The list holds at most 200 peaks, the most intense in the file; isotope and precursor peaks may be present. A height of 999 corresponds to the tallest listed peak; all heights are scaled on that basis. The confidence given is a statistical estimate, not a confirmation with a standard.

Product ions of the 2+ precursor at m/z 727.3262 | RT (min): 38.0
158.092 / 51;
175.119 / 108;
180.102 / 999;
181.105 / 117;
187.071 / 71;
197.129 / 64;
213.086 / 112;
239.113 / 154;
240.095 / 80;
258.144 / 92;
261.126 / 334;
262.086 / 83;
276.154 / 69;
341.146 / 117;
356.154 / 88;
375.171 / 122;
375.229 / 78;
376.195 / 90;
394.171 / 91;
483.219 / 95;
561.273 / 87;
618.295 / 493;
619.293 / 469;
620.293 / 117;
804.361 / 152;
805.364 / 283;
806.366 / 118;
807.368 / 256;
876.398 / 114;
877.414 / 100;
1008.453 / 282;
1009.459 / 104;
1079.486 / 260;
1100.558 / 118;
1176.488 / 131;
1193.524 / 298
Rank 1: LM(+15.99)NASNSETDVEK
P(correct): 99%
Modifications: oxidation on M2
Formula: C57H96N16O26S
Matched intensity: 33%
Measured neutral mass: 1452.638 Da
Residues the ladder does not order: L1-M2, S5-N6, S7-D10, E12-K13
Annotation: [(276.154, "y2+"), (375.229, "y3+"), (807.368, "y7+"), (1008.453, "y9+"), (1079.486, "y10+"), (1193.524, "y11+"), (261.126, "b2+"), (375.171, "b3+"), (258.144, "y2-H2O+"), (1176.488, "y11-NH3+"), (197.129, "b2-CH4SO+"), (1009.459, "y9+ isotope")]

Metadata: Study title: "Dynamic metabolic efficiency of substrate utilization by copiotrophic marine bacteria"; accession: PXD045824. Species in the dataset: Alteromonas macleodii and Ruegeria pomeroyi DSS-3. The digesting enzyme was trypsin. Note that the instrument was Orbitrap Fusion.